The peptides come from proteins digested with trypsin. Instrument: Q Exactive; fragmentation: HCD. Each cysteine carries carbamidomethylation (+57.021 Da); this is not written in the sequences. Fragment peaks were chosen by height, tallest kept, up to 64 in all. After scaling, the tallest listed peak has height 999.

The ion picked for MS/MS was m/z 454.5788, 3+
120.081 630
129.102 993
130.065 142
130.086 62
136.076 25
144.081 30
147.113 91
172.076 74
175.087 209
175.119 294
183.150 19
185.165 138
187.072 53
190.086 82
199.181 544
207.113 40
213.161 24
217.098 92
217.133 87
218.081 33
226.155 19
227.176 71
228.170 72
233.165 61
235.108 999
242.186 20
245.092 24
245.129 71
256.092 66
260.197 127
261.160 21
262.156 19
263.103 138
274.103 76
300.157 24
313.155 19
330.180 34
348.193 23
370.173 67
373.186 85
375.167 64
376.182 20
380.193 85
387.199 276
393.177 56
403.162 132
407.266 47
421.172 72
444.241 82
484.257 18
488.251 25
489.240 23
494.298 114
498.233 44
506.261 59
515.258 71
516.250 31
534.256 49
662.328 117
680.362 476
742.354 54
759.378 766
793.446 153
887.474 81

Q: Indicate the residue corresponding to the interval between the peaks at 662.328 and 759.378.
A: Observed 97.050, residue mass 97.053, matched to proline (P).

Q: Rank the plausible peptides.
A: DFIVKPFQPDR
ID confidence: secure, 99%
Next best: nothing close

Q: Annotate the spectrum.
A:
* 235.11 = a2
* 759.38 = y6
* 120.08 = imm. F
* 175.12 = y1
* 387.20 = y3
* 185.17 = IV-CO internal
* 263.10 = b2
* 662.33 = y5
* 217.13 = PF-CO internal
* 373.19 = PFQ internal
* 380.19 = y6++
* 444.24 = y7++
* 887.47 = y7
* 228.17 = VK internal
* 245.13 = PF internal
* 515.26 = y4
* 370.17 = y3-NH3
* 233.17 = FI-CO internal
* 742.35 = y6-NH3
* 498.23 = y4-NH3
* 245.09 = b2-H2O
* 213.16 = IV internal
* 348.19 = a3
* 261.16 = FI internal
* 226.16 = KP internal

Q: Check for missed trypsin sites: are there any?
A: Missed sites: 0.

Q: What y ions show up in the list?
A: y1, y3, y4, y5, y6 and y7.